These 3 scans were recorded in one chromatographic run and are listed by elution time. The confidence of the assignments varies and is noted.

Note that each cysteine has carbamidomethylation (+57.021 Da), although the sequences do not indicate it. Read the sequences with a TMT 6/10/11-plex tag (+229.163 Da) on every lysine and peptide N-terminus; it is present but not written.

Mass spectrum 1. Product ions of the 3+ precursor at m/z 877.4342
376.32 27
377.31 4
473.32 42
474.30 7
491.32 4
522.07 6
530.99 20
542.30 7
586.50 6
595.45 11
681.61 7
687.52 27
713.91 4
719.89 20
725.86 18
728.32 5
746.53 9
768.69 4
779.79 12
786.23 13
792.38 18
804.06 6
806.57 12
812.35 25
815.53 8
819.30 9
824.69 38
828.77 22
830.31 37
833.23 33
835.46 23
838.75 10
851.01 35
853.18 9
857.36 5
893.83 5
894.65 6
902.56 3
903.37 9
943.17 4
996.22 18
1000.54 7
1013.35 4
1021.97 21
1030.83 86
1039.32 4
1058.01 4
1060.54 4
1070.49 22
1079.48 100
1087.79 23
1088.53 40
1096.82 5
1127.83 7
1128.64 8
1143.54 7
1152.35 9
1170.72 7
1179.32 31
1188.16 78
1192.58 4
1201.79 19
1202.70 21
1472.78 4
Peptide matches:
#1 GADS[+79.9663]GEEKEEGINREDK (confidence 0.85)
#2 something else (confidence 0.15)
Intensity explained: 42%
Neutral mass: 2629.281 Da
Residues whose order the peaks leave open: G1-D3, G5-E6, K8-E9, G11-E15
Assigned peaks:
y14²⁺	1079.48
y14-H3PO4²⁺	1030.83
b3	473.32
y15-H3PO4²⁺	1088.53
y1	376.32
b15²⁺ or y14-H2O²⁺	1070.49
b15-H3PO4²⁺	1021.97
y7²⁺	530.99
y13²⁺	996.22
b10²⁺	786.23
y8²⁺	595.45
y10²⁺	838.75
y11²⁺	903.37
b4-H3PO4	542.30
b15-H3PO4³⁺	681.61
b7-H3PO4	857.36
b6-H3PO4	728.32
b10-H3PO4	1472.78
y1 isotope	377.31
y7	1060.54
y2	491.32

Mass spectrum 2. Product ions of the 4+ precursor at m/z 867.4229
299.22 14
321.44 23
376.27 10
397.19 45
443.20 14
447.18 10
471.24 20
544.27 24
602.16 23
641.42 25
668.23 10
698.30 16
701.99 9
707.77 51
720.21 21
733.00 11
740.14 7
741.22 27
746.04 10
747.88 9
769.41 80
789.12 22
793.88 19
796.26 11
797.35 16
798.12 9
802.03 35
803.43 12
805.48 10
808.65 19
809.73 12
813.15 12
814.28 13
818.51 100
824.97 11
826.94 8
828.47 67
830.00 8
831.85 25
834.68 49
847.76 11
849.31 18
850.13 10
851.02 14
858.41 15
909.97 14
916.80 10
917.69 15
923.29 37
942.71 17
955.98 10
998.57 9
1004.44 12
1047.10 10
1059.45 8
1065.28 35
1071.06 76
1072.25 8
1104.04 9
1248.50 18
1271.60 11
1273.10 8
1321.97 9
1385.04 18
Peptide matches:
#1 EQDSEVSEDTKS[+79.9663]EEKETEENK (confidence 0.75)
#2 EQDSEVSEDT[+79.9663]KSEEKETEENK (confidence 0.10)
#3 something else (confidence 0.15)
Localization is not certain.
Neutral mass: 3465.662 Da
Assigned peaks (first sequence):
y12-H3PO4³⁺	707.77
y18-H3PO4³⁺	923.29
y10-H3PO4²⁺	831.85
b3	602.16
b9	1248.50
y5	849.31
y9²⁺	797.35
b7	1004.44
y8²⁺	733.00
y18³⁺	955.98
y5 isotope	850.13
y1	376.27
y11²⁺	1059.45

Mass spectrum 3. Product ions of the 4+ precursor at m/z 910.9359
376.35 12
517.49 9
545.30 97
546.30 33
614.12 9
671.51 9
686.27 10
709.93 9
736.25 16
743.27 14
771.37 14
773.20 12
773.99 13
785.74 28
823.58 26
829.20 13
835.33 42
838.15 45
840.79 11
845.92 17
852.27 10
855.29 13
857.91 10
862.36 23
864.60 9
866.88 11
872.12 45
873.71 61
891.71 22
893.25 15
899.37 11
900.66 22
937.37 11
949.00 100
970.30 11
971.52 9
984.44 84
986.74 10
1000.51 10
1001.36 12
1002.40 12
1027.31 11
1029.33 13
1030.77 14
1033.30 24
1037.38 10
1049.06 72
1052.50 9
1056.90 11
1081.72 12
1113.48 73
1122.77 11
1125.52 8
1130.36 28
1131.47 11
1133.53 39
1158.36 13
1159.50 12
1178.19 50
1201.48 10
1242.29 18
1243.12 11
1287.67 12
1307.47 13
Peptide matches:
#1 TTIPEEEEEEEEAAGVVVEEELFHQQGTPR (confidence 0.99)
Intensity explained: 41%
Neutral mass: 3639.714 Da
Residues whose order the peaks leave open: T1-I3, P4-E5, A14-G15, V17-E19, E20-F23, Q25-R30
Assigned peaks:
b3	545.30
y18²⁺	984.44
y20²⁺	1113.48
b13²⁺	873.71
b12²⁺	838.15
y14²⁺	835.33
b3 isotope	546.30
y21³⁺ or y13²⁺	785.74
y7	823.58
b6	900.66
y22²⁺	1242.29
b5	771.37
b9	1287.67
b15²⁺	937.37
y6	686.27
y11²⁺	671.51
a3	517.49

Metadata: Sample from Homo sapiens. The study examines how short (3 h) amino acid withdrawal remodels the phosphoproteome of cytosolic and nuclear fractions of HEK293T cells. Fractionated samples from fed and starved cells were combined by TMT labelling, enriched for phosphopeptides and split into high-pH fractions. Sample conditions: strain: HEK293T; material: cells; extract: phosphopeptide enrichment (Fe-NTA); fraction: 3. Digestion: trypsin. Mass spectrometer: Orbitrap Fusion Lumos. Fragmentation method: CID. Low-resolution MS/MS; allow 0.5 m/z on fragment masses.